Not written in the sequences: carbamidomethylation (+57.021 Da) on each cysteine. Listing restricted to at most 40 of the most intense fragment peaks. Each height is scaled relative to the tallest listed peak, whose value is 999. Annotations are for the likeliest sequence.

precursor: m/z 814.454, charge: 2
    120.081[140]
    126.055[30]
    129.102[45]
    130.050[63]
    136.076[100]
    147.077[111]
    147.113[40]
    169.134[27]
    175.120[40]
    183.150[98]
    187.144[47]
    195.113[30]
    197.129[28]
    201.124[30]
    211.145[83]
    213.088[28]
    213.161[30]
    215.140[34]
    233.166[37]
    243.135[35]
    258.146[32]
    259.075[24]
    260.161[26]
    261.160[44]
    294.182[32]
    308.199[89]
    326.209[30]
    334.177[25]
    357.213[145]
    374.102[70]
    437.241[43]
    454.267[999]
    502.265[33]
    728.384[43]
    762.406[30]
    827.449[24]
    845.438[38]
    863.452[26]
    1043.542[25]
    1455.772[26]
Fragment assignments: 120.081 -> imm. F, 130.050 -> y1-NH3, 147.077 -> y1, 183.150 -> internal-IP-CO, 187.144 -> internal-TI-CO, 195.113 -> internal-PP, 197.129 -> internal-TI-H2O, 201.124 -> internal-SL, 211.145 -> internal-IP, 215.140 -> internal-TI, 233.166 -> a2, 243.135 -> y2-NH3, 260.161 -> y2, 261.160 -> b2, 308.199 -> internal-IPP, 357.213 -> y3, 437.241 -> y4-NH3, 454.267 -> y4, 502.265 -> b5-H2O, 762.406 -> b7, 845.438 -> b8-H2O, 863.452 -> b8, 1043.542 -> b10-H2O
First choice: LFATSLETPTIPPIQ, probability 99%
Molecular formula: C76H122N16O23 | Calculated monoisotopic mass: 1626.8869 Da | Share of listed intensity explained: 78% | Backbone bonds with an ion: 7 of 14 | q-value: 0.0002 | Stretches of unproven order: L1-F2, A3-E7, P9-I11

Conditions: The protease used was trypsin. Ions fragmented via HCD.